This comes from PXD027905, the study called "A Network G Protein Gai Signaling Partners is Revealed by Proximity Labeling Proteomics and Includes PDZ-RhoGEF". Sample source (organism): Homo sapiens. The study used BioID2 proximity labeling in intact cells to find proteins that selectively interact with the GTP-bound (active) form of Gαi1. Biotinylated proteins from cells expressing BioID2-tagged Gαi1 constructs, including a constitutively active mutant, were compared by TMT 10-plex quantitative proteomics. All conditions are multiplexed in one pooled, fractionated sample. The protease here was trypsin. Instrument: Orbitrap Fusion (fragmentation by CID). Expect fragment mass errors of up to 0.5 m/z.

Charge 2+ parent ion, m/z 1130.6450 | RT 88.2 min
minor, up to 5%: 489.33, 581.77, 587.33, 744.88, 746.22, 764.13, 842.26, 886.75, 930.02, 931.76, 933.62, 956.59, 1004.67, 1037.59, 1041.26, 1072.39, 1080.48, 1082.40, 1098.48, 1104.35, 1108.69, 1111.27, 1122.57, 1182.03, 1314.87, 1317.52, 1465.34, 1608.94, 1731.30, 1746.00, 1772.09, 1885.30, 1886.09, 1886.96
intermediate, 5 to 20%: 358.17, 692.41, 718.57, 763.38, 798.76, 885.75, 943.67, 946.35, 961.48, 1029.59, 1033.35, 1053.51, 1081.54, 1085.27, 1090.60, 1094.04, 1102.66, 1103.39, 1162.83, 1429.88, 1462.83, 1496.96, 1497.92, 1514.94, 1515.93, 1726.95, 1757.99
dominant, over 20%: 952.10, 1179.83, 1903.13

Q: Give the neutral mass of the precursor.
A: The m/z less the proton mass (1.00728), all multiplied by 2, is 2259.275 Da.

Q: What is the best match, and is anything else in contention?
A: (tmt)-QPC(cam)MPTHPQRPLVLK(tmt) - firm

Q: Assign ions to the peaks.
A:
m/z 358.17: b(1)
m/z 489.33: y(2)
m/z 587.33: a(3)
m/z 798.76: y(5)
m/z 952.10: y(14)(2+)
m/z 1053.51: a(7)
m/z 1081.54: b(7)
m/z 1082.40: b(7) isotope
m/z 1162.83: y(8)-17
m/z 1179.83: y(8)
m/z 1462.83: b(10)
m/z 1496.96: y(11)-18
m/z 1514.94: y(11)
m/z 1515.93: y(11) isotope
m/z 1772.09: b(13)
m/z 1886.09: y(14)-17
m/z 1886.96: y(14)-17 isotope
m/z 1903.13: y(14)

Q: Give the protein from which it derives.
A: Signal transducer and activator of transcription 1-alpha/beta (STAT1, P42224), residues 322 to 336 (not unique: other genes encoding it, 1).

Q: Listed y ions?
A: y2, y5, y8, y11 and y14.